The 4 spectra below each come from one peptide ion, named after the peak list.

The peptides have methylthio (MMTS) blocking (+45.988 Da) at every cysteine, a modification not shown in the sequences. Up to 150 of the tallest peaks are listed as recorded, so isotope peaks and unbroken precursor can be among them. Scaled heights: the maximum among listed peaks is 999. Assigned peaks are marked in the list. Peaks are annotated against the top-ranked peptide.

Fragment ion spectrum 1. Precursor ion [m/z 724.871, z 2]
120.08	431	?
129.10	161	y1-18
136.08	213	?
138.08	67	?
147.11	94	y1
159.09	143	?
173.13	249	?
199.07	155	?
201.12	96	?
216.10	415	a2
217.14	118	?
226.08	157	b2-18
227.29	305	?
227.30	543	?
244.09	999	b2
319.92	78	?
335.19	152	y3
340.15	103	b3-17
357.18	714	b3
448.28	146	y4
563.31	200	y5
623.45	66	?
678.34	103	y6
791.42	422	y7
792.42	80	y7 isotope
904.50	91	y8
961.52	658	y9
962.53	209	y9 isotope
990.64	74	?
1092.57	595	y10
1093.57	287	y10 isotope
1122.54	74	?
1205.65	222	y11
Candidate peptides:
- NEIMGILDDLTSK 99%

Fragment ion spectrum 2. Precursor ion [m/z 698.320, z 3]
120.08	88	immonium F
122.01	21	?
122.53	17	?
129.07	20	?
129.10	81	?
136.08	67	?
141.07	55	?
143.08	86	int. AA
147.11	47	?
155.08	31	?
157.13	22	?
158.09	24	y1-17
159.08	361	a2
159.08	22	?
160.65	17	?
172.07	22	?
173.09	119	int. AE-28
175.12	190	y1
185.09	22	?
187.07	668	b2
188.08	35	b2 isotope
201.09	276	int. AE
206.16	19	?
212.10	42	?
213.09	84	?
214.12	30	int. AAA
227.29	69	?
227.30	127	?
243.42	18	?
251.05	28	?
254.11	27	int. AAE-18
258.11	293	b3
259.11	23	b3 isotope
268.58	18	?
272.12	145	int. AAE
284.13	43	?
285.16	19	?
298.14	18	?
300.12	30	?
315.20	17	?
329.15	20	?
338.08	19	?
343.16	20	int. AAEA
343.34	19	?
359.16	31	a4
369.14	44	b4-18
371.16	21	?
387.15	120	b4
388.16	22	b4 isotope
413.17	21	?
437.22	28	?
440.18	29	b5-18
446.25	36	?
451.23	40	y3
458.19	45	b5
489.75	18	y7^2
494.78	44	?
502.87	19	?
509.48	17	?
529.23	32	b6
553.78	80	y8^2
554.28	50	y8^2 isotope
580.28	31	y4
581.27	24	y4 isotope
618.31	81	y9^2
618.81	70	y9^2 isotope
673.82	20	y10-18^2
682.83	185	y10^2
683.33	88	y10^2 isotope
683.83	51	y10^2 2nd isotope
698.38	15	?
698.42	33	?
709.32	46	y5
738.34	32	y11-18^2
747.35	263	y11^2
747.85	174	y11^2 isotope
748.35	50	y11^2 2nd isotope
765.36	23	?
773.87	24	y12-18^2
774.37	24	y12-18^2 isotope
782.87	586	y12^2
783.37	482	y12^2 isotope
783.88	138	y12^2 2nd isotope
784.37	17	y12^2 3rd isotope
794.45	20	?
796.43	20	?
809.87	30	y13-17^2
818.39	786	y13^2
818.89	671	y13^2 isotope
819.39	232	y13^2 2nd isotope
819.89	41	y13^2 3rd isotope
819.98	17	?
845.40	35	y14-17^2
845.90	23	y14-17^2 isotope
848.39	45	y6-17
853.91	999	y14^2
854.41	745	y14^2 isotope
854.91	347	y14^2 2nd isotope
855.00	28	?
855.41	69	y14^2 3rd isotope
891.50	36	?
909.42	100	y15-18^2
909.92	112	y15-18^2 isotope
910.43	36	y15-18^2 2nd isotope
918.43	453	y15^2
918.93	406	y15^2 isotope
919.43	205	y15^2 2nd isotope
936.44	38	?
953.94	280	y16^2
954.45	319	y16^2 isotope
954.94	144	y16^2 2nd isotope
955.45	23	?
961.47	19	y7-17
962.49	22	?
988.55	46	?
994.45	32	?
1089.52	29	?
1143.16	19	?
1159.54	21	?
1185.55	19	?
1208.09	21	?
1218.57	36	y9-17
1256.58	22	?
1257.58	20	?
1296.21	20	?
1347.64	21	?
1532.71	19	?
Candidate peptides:
- DAAEAAAEEEQLREEFER 99%

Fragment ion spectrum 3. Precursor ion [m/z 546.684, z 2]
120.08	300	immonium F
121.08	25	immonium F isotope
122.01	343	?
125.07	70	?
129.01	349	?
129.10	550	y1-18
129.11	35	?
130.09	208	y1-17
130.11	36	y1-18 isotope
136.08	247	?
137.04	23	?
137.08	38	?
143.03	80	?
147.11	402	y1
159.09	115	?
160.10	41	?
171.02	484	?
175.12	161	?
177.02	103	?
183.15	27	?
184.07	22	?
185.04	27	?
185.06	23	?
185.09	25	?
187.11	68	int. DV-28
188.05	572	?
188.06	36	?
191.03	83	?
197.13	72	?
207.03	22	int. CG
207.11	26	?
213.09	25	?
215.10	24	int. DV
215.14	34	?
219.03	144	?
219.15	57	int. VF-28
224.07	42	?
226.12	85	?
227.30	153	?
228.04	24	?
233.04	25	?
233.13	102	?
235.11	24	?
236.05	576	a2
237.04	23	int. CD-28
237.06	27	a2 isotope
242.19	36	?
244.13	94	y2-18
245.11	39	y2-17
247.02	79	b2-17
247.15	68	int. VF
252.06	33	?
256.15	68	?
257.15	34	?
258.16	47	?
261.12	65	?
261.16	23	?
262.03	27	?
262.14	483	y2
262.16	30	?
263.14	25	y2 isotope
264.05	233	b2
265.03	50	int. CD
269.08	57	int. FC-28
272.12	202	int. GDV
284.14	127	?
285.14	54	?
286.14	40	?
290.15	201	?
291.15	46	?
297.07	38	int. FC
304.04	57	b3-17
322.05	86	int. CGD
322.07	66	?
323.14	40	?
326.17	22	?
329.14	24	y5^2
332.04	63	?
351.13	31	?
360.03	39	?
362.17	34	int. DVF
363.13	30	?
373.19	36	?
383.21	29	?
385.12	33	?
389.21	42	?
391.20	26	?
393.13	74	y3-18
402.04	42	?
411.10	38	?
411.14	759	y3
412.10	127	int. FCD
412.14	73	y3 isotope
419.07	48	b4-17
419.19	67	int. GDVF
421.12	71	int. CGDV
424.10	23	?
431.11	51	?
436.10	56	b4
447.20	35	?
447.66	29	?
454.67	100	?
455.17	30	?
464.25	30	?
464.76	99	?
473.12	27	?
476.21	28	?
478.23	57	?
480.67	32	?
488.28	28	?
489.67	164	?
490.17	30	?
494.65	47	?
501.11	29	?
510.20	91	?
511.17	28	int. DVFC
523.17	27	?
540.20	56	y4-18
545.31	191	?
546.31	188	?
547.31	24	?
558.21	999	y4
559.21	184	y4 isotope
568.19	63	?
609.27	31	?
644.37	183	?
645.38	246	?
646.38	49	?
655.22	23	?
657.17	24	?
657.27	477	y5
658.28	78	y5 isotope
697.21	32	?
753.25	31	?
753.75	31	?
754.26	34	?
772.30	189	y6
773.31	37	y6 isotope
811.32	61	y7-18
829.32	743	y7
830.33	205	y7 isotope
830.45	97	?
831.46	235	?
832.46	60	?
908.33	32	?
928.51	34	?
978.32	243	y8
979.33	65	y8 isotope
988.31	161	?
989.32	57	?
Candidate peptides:
- NCGDVFCDK 99%

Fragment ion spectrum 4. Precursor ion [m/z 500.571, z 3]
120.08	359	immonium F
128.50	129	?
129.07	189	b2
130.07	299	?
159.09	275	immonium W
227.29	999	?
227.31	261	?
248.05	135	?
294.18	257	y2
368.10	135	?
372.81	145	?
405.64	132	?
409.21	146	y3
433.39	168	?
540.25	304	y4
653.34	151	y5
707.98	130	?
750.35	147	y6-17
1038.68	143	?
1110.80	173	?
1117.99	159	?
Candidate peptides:
- GAAEFAWNIMDFK 90%

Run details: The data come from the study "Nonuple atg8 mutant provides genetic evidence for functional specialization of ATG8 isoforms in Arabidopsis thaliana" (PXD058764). The specimen is from Arabidopsis thaliana. Sample conditions: strain: Col-0; material: seedlings, 7-day-old; extract: streptavidin pull-down of biotinylated proteins, on-bead trypsin digest. Protease: trypsin. Instrument: Orbitrap Exploris 480 (fragmentation by HCD).